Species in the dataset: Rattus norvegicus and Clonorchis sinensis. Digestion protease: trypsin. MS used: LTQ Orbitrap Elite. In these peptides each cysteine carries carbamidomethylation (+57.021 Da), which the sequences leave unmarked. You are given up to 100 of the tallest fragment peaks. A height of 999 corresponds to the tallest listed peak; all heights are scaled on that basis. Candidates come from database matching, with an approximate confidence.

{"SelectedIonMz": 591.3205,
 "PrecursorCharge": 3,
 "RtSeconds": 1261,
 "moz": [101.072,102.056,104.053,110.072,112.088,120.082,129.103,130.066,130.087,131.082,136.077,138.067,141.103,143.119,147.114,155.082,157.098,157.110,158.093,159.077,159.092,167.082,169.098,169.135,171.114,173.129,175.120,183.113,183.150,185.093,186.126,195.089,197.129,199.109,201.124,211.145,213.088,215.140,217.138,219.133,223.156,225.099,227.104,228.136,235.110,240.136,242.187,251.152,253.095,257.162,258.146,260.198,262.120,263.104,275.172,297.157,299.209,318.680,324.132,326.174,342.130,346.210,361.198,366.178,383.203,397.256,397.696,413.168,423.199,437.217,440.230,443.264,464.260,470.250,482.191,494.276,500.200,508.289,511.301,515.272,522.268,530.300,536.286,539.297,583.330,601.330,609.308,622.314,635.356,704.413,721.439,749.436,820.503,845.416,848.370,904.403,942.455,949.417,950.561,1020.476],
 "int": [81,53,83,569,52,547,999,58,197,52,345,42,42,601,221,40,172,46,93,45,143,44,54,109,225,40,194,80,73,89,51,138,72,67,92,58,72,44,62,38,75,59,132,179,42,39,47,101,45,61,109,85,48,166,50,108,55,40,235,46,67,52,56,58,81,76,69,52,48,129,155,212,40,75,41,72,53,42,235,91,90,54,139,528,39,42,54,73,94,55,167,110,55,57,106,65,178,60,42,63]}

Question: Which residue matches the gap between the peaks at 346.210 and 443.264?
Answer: With a residue mass of 97.053, proline (P) matches the gap of 97.054.

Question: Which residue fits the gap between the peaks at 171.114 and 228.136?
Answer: Observed 57.022, residue mass 57.021, matched to glycine (G).

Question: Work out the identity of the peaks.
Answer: 147.114 -> y1 | 275.172 -> y2 | 346.210 -> y3 | 443.264 -> y4 | 530.300 -> y5 | 601.330 -> y6 | 845.416 -> y8 | 423.199 -> y8^2 | 942.455 -> y9 | 171.114 -> b2 | 228.136 -> b3 | 129.103 -> y1-18 | 130.087 -> y1-17 | 257.162 -> y2-18 | 258.146 -> y2-17 | 583.330 -> y6-18 | 143.119 -> a2 | 297.157 -> internal PAQ | 342.130 -> internal PDE | 413.168 -> internal PDEA | 500.200 -> internal PDEAS | 101.072 -> imm. Q | 102.056 -> imm. E | 120.082 -> imm. F

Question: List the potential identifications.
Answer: GLGVFDIKPDEASPAQK
Probability correct: 0.99

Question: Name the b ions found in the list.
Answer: b2 and b3.

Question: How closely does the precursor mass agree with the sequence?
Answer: We calculate m/z 591.3123, so the error is +13.8 ppm.